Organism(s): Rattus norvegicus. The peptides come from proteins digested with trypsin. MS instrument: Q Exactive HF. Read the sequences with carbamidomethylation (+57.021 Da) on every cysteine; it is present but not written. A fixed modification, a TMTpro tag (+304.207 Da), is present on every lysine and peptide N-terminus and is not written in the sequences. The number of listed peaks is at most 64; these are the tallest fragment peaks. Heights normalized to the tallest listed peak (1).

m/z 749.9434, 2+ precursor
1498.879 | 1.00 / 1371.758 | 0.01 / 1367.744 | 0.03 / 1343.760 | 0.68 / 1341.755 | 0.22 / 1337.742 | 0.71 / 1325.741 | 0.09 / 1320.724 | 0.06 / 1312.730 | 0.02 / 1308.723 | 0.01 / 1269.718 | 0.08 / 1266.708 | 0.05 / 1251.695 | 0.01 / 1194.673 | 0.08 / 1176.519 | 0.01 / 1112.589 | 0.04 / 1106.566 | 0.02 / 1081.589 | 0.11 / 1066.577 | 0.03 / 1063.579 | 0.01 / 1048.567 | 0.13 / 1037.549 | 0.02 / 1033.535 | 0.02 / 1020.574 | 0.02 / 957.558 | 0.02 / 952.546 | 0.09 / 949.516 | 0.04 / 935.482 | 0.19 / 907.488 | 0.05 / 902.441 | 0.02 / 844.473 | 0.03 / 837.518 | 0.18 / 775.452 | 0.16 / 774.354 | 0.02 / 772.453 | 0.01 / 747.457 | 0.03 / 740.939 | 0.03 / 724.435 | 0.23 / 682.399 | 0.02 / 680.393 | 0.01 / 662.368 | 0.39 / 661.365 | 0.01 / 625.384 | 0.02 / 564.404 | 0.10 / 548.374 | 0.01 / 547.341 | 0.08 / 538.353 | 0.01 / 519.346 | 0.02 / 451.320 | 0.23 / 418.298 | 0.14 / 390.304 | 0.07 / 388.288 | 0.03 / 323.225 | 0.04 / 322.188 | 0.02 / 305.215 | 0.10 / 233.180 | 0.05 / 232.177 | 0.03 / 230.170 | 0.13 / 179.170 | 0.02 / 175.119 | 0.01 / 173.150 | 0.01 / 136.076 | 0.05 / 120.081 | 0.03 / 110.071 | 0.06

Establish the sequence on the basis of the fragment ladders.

Converting the precursor at m/z 749.9434 (2+) to neutral mass gives 1497.872 Da.

We read the y series from the C-terminus, starting from water plus a proton (19.018):
y1 451.320: +432.302 = K(+304.21)
y2 564.404: +113.084 = L/I
y3 724.435: +160.031 = C(+57.02)
y4 837.518: +113.083 = L/I
y5 952.546: +115.028 = D
y6 1081.589: +129.043 = E
Whole peptide (MH+) minus the last y ion: 417.29 = L/I with the terminal +304.21

b ions in order from the N-terminus, measured from a proton (1.007):
b1 418.298: +417.291 = L/I with the terminal +304.21
b2 547.341: +129.043 = E
b3 662.368: +115.027 = D
b4 775.452: +113.084 = L/I
b5 935.482: +160.030 = C(+57.02)
b6 1048.567: +113.085 = L/I
Beyond the last b ion, up to the whole peptide (MH+, less water): 432.30 = K(+304.21)

The matched peptide reads LEDICLK and has a calculated mass of 1497.872 Da. Note that the steps do not separate L from I.

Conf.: firm
Ions assigned: 305.215 [whole tag], 390.304 [a1], 418.298 [b1], 451.320 [y1], 519.346 [a2], 547.341 [b2], 564.404 [y2], 662.368 [b3], 724.435 [y3], 740.939 [precursor-H2O²⁺], 747.457 [a4], 775.452 [b4], 837.518 [y4], 907.488 [a5], 935.482 [b5], 952.546 [y5], 1020.574 [a6], 1048.567 [b6], 1063.579 [y6-H2O], 1081.589 [y6], 1498.879 [precursor]